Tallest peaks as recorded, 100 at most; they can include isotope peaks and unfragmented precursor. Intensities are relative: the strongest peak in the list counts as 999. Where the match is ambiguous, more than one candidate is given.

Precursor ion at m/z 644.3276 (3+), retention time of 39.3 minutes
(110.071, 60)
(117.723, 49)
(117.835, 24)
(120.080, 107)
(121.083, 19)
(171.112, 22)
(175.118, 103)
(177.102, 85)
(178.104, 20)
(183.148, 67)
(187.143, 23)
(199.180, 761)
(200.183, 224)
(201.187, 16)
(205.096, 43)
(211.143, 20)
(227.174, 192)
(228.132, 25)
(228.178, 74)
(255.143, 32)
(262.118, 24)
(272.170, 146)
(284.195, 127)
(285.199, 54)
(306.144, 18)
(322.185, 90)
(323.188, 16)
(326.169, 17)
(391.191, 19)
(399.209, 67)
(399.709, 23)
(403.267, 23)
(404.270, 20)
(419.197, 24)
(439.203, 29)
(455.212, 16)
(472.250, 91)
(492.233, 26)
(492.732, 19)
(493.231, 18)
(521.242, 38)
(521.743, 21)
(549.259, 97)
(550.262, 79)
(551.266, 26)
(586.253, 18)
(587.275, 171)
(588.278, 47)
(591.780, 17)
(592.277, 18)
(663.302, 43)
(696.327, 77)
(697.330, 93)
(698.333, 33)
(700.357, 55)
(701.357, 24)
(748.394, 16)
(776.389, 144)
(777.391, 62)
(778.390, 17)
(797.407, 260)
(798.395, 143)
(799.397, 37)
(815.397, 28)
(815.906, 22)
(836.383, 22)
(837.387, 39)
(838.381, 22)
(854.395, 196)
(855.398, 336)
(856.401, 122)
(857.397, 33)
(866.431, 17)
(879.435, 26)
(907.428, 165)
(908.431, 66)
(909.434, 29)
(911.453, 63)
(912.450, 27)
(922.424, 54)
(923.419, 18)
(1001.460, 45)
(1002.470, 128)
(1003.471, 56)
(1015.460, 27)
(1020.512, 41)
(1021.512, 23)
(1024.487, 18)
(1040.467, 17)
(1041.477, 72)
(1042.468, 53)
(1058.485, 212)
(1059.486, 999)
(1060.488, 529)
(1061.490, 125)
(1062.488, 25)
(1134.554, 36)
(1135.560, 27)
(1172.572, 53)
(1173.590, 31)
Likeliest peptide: ALHPDELMINPIDAEPR [99%]
Modified residues: none
Formula: C84H135N23O27S
Theoretical neutral mass: 1929.9618 Da
Precursor error: -0.5 ppm
Explained intensity: 25%
Bond coverage: 11 of 16
Precursor neutral mass: 1929.961 Da
Residues the ladder does not order: A1-H3, P4-E6, A14-E15
Ion assignments:
175.118 y1
272.170 y2
472.250 y4
587.275 y5
700.357 y6
797.407 y7
399.209 y7²⁺
911.453 y8
322.185 b3
663.302 b6
776.389 b7
907.428 b8
1020.512 b9
1134.554 b10
255.143 y2-NH3
748.394 a7
879.435 a8
326.169 int. PID
455.212 int. PDEL
586.253 int. PDELM
110.071 immonium H
323.188 b3 13C
399.709 y7²⁺ 13C
588.278 y5 13C
701.357 y6 13C
777.391 b7 13C
778.390 b7 13C2
908.431 b8 13C
909.434 b8 13C2
912.450 y8 13C
1021.512 b9 13C
1135.560 b10 13C
Likely also present: LIGFGTFGTSER/2 at m/z 642.83, with b2 227.174, b3 284.195, y3 391.191, y5 549.259, y6 696.327, y8 854.395, y9 1001.460, y10 1058.485

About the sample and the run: Sample conditions: organism: human gut metagenome; material: feces (ex vivo cultured gut microbiota). Digestion protease: trypsin. Mass spectrometer: Orbitrap Exploris 480. Fragmentation method: HCD.